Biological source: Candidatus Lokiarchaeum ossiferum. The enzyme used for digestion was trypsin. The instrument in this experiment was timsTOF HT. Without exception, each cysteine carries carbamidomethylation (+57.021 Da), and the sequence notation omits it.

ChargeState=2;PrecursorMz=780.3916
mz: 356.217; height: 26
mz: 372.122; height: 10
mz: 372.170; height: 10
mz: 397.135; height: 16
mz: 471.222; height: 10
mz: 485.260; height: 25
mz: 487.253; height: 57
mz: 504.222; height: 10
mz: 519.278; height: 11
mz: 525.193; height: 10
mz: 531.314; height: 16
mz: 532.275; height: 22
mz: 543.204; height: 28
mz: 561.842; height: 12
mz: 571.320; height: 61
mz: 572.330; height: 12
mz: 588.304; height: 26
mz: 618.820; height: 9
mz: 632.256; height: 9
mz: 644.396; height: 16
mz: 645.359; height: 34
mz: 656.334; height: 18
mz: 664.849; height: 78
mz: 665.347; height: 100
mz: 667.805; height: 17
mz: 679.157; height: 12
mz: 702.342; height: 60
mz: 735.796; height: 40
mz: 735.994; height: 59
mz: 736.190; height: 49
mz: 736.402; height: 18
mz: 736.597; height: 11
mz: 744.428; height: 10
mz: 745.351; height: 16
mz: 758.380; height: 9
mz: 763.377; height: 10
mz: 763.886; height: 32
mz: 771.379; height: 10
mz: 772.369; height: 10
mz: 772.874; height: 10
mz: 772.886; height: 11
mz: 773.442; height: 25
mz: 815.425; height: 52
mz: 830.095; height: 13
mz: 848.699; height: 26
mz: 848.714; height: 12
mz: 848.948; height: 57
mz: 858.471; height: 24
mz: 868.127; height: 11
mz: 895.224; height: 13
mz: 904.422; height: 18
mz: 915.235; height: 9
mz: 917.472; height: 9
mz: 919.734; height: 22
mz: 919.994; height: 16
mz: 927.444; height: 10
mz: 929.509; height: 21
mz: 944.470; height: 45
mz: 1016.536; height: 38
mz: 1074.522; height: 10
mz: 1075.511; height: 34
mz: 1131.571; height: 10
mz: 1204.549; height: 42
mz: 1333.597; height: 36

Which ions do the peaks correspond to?
702.342 (y6), 487.253 (y4), 815.425 (y7), 944.470 (y8), 1204.549 (y10), 1333.597 (y11), 1075.511 (y9), 588.304 (y5), 356.217 (b3), 485.260 (b4), 745.351 (b6), 771.379 (parent-H2O(2+)), 927.444 (y8-NH3)

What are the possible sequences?
* LIEEMELNTPNEK - almost certain, 99%

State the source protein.
Uncharacterized protein (NEF87_000716, A0ABY6HPG4), residues 116 to 128.

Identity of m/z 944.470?
m/z 944.470 is due to y8, that is, the last 8 residues (ELNTPNEK), charge 1+.

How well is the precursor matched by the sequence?
The error is +8.8 ppm, given a calculated m/z of 780.3847.

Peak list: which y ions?
y4, y5, y6, y7, y8, y9, y10 and y11.